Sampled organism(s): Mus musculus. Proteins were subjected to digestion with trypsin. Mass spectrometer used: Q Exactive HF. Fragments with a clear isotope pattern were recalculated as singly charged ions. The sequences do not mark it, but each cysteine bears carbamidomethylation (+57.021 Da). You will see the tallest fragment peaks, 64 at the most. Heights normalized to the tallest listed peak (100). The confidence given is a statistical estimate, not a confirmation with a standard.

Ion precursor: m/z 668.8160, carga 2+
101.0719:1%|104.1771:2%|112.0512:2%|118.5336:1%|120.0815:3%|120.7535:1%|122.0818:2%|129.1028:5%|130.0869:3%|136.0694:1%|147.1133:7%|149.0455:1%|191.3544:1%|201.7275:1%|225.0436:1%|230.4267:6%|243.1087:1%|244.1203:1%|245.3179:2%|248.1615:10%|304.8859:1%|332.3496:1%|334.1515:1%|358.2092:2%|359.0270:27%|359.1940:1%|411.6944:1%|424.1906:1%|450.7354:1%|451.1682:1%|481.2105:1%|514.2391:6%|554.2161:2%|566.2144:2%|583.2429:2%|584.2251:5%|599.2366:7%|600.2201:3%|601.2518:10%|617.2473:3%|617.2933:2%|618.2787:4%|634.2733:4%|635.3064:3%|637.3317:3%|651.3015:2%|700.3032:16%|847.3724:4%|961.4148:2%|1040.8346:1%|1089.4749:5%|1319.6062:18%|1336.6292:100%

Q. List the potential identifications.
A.
* NRQDADFNQTK: 98%

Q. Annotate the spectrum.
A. y1 +K 147.1133, y2 +T 248.1615, y5 +FNQ 637.3317, b4 514.2391, b6 +AD 700.3032, b7 +F 847.3724, b7^2 424.1906, b8 +N 961.4148, b8^2 481.2105, b9 +Q 1089.4749, y1-18 129.1028, y1-17 130.0869, y3-18 358.2092, y3-17 359.1940, p 1336.6292, imm Q 101.0719, imm F 120.0815